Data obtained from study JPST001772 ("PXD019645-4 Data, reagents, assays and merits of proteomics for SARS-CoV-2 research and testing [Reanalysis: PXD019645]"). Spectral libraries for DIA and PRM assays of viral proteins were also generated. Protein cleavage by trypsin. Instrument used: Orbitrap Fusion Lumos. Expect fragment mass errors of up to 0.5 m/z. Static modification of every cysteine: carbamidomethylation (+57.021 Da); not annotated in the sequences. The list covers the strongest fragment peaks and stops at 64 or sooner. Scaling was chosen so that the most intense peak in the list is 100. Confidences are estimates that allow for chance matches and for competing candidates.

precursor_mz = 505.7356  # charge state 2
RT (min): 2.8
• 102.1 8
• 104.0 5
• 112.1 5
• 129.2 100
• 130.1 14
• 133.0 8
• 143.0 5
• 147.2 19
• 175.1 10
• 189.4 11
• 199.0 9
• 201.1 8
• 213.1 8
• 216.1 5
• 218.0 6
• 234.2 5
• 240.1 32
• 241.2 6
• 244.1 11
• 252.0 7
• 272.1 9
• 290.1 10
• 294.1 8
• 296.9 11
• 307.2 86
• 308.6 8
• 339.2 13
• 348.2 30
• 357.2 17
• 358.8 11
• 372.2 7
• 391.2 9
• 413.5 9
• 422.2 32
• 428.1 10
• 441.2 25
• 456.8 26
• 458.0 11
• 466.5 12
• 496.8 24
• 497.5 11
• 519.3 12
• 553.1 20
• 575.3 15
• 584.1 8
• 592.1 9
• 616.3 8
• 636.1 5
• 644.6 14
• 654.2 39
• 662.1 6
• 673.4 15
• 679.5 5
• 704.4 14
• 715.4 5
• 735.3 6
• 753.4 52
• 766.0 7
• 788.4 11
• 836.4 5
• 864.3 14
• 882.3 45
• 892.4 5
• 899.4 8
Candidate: KEVTMDCK
Probability: 0.99
Modified residues: only the fixed ones
Chemical formula: C40H71N11O15S2
Calculated mass: 1009.4573 Da
Bonds covered: 6 of 7
Labelled peaks:
| m/z | ion |
|---|---|
| 147.2 | y1 |
| 307.2 | y2 |
| 422.2 | y3 |
| 654.2 | y5 |
| 753.4 | y6 |
| 882.3 | y7 |
| 357.2 | b3 |
| 704.4 | b6 |
| 864.3 | b7 |
| 129.2 | y1-H2O |
| 290.1 | y2-NH3 |
| 735.3 | y6-H2O |
| 240.1 | b2-H2O |
| 339.2 | b3-H2O |
| 441.2 | b4-NH3 |
| 836.4 | a7 |
| 496.8 | precursor-H2O²⁺ |
| 104.0 | Imm-M |